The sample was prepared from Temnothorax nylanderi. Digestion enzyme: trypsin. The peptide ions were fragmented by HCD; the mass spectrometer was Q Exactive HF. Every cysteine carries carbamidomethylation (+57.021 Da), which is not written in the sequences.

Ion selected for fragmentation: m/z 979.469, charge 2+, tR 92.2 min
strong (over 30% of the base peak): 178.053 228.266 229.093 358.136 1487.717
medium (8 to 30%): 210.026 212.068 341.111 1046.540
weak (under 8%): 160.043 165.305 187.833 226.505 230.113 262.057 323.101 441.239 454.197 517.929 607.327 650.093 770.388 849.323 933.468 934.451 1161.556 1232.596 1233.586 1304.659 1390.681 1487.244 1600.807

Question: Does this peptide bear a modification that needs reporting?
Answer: None to report.

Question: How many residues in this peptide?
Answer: Length: 17 residues.

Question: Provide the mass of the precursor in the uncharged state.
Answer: 1956.923 Da, from (m/z − 1.00728) × 2.

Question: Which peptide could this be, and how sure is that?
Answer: NNELPSAADLYYAYRPT
Confidence: very high, 99%

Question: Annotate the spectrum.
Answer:
mz,ion
212.068,b2-NH3+
229.093,b2+
230.113,int SAA
341.111,b3-NH3+
358.136,b3+
454.197,b4-NH3+
607.327,y5+
770.388,y6+
1046.540,y8+
1161.556,y9+
1232.596,y10+
1390.681,y12+
1487.717,y13+
1600.807,y14+

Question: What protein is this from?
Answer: Apolipophorins (DBV15_00558, A0A4S2KSG0, Temnothorax longispinosus), residues 2834 to 2850.

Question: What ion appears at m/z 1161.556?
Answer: m/z 1161.556: y9+, the last 9 residues (DLYYAYRPT), charge 1+.

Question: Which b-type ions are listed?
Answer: b2 and b3.